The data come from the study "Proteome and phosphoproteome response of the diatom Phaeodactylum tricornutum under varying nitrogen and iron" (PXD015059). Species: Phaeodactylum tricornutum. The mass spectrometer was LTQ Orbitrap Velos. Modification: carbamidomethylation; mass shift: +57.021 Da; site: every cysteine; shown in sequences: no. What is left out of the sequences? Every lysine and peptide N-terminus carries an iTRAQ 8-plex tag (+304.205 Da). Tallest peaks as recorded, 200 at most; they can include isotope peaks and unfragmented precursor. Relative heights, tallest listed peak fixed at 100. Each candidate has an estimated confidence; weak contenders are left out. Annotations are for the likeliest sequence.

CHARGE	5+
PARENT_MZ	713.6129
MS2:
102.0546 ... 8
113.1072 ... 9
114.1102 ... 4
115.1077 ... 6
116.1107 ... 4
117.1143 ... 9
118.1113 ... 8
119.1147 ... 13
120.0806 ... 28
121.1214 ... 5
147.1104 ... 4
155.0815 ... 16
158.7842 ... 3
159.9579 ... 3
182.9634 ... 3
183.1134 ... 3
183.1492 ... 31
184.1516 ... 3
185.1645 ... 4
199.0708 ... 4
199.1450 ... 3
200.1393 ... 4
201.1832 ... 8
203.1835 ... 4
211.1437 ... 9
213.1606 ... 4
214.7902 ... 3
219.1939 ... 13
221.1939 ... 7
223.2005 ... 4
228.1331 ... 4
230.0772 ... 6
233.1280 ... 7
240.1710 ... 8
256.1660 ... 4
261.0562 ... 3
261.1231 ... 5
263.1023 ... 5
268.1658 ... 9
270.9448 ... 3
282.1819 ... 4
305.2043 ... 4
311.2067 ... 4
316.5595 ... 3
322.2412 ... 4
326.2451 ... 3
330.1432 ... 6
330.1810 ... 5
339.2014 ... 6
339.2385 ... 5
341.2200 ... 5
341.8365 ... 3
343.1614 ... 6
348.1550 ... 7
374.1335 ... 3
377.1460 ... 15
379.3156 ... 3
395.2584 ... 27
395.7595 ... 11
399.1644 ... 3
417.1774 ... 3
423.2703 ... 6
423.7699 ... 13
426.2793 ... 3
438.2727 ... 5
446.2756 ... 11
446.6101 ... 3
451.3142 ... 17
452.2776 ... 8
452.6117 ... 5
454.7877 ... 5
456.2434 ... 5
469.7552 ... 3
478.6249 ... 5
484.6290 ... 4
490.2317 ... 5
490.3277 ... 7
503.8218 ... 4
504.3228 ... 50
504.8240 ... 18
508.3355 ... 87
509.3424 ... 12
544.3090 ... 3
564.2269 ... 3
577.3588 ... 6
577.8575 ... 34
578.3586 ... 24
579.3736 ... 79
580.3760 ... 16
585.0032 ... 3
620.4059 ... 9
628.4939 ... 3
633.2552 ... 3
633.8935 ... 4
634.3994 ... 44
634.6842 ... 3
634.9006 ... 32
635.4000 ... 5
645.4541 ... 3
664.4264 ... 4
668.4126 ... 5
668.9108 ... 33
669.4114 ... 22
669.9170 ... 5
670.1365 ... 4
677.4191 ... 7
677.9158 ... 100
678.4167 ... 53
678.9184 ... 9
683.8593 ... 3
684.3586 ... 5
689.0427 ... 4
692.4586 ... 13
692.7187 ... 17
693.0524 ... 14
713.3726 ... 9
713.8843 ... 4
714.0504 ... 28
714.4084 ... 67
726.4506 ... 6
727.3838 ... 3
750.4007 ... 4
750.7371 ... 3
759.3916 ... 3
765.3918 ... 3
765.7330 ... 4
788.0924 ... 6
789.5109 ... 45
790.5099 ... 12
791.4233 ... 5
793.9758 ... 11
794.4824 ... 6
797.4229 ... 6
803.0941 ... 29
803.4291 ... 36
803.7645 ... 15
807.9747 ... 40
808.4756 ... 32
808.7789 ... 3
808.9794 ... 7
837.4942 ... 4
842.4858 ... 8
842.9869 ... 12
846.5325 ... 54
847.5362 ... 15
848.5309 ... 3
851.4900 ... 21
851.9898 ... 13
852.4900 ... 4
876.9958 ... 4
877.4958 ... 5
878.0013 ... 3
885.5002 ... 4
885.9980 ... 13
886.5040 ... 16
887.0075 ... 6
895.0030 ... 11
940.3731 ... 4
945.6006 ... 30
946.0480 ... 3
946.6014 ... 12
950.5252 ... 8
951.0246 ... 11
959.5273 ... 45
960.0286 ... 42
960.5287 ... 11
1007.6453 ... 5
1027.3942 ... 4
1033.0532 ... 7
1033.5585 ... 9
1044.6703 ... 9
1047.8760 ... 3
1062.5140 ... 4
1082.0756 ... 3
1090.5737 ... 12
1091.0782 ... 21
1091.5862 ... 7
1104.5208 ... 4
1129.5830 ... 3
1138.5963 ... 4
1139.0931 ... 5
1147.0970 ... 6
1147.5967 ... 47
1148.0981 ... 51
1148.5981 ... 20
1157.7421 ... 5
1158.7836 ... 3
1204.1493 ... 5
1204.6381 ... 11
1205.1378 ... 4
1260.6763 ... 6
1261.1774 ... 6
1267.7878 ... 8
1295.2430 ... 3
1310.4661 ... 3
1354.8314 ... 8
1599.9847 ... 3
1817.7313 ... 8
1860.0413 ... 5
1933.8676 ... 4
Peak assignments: [(451.3142, "y1"), (508.3355, "y2"), (579.3736, "y3"), (692.4586, "y4"), (789.5109, "y5"), (395.2584, "y5 2+"), (846.5325, "y6"), (423.7699, "y6 2+"), (945.6006, "y7"), (1044.6703, "y8"), (1157.7421, "y9"), (426.2793, "b2 2+"), (454.7877, "b3 2+"), (1007.6453, "b4"), (504.3228, "b4 2+"), (577.8575, "b5 2+"), (1267.7878, "b6"), (634.3994, "b6 2+"), (1354.8314, "b7"), (677.9158, "b7 2+"), (726.4506, "b8 2+"), (807.9747, "b9 2+"), (851.4900, "b10 2+"), (895.0030, "b11 2+"), (959.5273, "b12 2+"), (1033.0532, "b13 2+"), (1090.5737, "b14 2+"), (1147.5967, "b15 2+"), (1204.1493, "b16 2+"), (1260.6763, "b17 2+"), (490.3277, "y2-H2O"), (446.2756, "b3-NH3 2+"), (668.9108, "b7-H2O 2+"), (842.4858, "b10-H2O 2+"), (842.9869, "b10-NH3 2+"), (885.9980, "b11-H2O 2+"), (950.5252, "b12-H2O 2+"), (951.0246, "b12-NH3 2+"), (1138.5963, "b15-H2O 2+"), (155.0815, "internal GP"), (183.1492, "internal PI-CO"), (185.1645, "internal LV-CO"), (199.1450, "internal VV"), (200.1393, "internal NI-CO"), (211.1437, "internal PI"), (213.1606, "internal LV"), (228.1331, "internal NI"), (230.0772, "internal DN"), (233.1280, "internal PY-CO"), (256.1660, "internal VVG"), (261.1231, "internal PY"), (263.1023, "internal FD"), (268.1658, "internal GPI"), (282.1819, "internal PIA"), (326.2451, "internal ILV"), (330.1432, "internal SPY-H2O"), (339.2014, "internal GPIA"), (341.2200, "internal NIL"), (343.1614, "internal DNI"), (348.1550, "internal SPY"), (377.1460, "internal FDN"), (456.2434, "internal DNIL"), (490.2317, "internal FDNI"), (564.2269, "internal PYSSE"), (102.0546, "Imm-E"), (113.1072, "reporter ion"), (114.1102, "reporter ion"), (115.1077, "reporter ion"), (116.1107, "reporter ion"), (117.1143, "reporter ion"), (118.1113, "reporter ion"), (119.1147, "reporter ion"), (121.1214, "reporter ion"), (184.1516, "internal PI-CO 13C"), (395.7595, "y5 2+ 13C"), (504.8240, "b4 2+ 13C"), (509.3424, "y2 13C"), (578.3586, "b5 2+ 13C"), (580.3760, "y3 13C"), (634.9006, "b6 2+ 13C"), (635.4000, "b6 2+ 13C2"), (669.4114, "b7-H2O 2+ 13C"), (669.9170, "b7-H2O 2+ 13C2"), (678.4167, "b7 2+ 13C"), (678.9184, "b7 2+ 13C2"), (790.5099, "y5 13C"), (808.4756, "b9 2+ 13C"), (808.9794, "b9 2+ 13C2"), (847.5362, "y6 13C"), (848.5309, "y6 13C2"), (851.9898, "b10 2+ 13C"), (852.4900, "b10 2+ 13C2"), (886.5040, "b11-H2O 2+ 13C"), (887.0075, "b11-H2O 2+ 13C2"), (946.6014, "y7 13C"), (960.0286, "b12 2+ 13C"), (960.5287, "b12 2+ 13C2"), (1033.5585, "b13 2+ 13C"), (1091.0782, "b14 2+ 13C"), (1091.5862, "b14 2+ 13C2"), (1139.0931, "b15-H2O 2+ 13C"), (1148.0981, "b15 2+ 13C"), (1148.5981, "b15 2+ 13C2"), (1204.6381, "b16 2+ 13C"), (1205.1378, "b16 2+ 13C2"), (1261.1774, "b17 2+ 13C")]
Peptide call: NKGVFISPYSSEFDNILVVGPIAGK
ID confidence: 99%
Not ruled out: none close
PTMs: only the fixed ones
Calculated monoisotopic mass: 3563.0167 Da
Intensity explained: 74%
Order not fixed by the main ion series: N1-K2